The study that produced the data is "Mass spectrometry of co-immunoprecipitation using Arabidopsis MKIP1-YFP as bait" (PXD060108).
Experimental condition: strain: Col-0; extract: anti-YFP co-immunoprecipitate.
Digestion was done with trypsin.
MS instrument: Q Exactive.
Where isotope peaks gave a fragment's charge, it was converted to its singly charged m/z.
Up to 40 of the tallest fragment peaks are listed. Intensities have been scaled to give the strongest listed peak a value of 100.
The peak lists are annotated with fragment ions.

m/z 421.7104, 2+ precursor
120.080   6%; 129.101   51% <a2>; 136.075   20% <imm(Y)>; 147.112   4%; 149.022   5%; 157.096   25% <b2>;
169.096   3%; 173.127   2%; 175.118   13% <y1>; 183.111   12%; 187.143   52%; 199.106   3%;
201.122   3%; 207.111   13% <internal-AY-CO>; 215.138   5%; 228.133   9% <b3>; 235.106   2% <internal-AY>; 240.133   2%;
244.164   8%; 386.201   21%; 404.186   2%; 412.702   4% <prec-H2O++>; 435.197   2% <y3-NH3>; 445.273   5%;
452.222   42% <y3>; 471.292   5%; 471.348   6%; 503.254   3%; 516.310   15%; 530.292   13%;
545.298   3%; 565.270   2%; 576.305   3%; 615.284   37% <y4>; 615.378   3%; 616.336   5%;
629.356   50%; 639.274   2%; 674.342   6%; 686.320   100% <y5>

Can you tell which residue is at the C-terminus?
It is arginine (R).

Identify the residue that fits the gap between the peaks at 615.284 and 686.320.
Observed 71.036, residue mass 71.037, matched to alanine (A).

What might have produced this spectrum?
* GVAYYNR, probable, 95%

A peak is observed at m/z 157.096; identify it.
Identity of m/z 157.096: b2 - the first 2 residues (GV), charge 1+.